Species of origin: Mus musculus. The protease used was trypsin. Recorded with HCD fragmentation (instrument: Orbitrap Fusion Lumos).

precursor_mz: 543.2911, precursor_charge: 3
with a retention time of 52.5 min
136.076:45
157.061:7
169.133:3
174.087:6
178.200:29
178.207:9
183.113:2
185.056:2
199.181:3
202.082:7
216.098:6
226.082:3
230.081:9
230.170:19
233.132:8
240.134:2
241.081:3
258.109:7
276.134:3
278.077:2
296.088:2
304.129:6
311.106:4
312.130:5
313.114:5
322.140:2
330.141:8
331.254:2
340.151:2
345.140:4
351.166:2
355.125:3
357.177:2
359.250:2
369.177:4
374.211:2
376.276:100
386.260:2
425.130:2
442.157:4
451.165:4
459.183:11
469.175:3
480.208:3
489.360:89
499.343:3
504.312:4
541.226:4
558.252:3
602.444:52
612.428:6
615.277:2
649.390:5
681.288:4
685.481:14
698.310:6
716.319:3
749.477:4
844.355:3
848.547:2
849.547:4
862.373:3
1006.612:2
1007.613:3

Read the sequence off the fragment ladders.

A neutral mass of 1626.851 Da follows from the precursor at m/z 543.2911 with charge 3+.

For the y series, read from the C-terminus and start from water plus a proton (19.018):
y1 376.276: +357.258 = K(+229.16)
y2 489.360: +113.084 = L/I
y3 602.444: +113.084 = L/I
y4 749.477: +147.033 = M(+15.99)
MH+ minus the last y ion: 878.38 = residues not identified by this step

b ladder, starting at 1.007 for a proton, read from the N-terminus:
b2 202.082: +201.075 = possibly N + S
b3 330.141: +128.059 = Q
b4 459.183: +129.042 = E
b5 558.252: +99.069 = V
b6 615.277: +57.025 = G
b7 716.319: +101.042 = T

The complement of y 749.477 lies 163.07 from b 716.319: Y

These singly charged ions give only part of the sequence: [201.075 Da]QEVGTYM(ox)LLK(tmt). Any L could be I.

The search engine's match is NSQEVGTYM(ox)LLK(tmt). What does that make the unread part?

NS accounts for the 201.075 gap (calc. 201.075).
Calculated mass 1626.849 Da; observed 1626.851 Da.

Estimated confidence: very high, 99%
Ion assignments:
y1 376.276
y2 489.360
y3 602.444
imm. Y 136.076
whole tag 230.170
y4-CH4SO 685.481
b4 459.183
b3 330.141
int(QE) 258.109
b2 202.082
int(GTY-H2O) 304.129
b7-H2O 698.310
int(SQ) 216.098
a2 174.087
b3-H2O 312.130
b3-NH3 313.114
y4 749.477
b4-NH3 442.157
int(YM(ox)) 311.106
int(SQE) 345.140
b5-NH3 541.226
b5 558.252
b7 716.319
y7-CH4SO iso1 1007.613
int(GTYM(ox)) 469.175
int(QEV) 357.177
y1-NH3 359.250
y7-CH4SO 1006.612
y5-CH4SO 848.547
int(M(ox)LL) 374.211
b2-NH3 185.056
b6 615.277
int(GTY) 322.140